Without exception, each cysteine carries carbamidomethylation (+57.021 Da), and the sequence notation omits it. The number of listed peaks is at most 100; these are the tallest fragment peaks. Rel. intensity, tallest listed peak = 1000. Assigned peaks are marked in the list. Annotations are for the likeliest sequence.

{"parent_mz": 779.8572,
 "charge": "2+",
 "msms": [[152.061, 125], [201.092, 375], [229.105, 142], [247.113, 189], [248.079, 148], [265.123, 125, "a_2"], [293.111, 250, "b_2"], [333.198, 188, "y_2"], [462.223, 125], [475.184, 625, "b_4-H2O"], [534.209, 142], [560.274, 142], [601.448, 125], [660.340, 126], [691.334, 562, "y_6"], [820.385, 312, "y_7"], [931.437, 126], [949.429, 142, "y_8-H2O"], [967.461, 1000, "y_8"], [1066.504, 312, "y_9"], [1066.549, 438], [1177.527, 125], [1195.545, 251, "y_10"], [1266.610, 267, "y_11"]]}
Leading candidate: EYAEVFEGTAEWK
Est. probability: 0.99
Modified residues: none; Calculated monoisotopic mass: 1557.6987 Da; Intensity explained: 63%; Bonds covered: 7 of 12; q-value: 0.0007; Observed mass: 1557.700 Da

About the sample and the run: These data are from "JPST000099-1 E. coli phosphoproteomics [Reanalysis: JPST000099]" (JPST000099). The material is from Escherichia coli. Sample details: extract: phosphopeptide enrichment. Cleavage enzyme: trypsin. Spectra from TripleTOF 5600.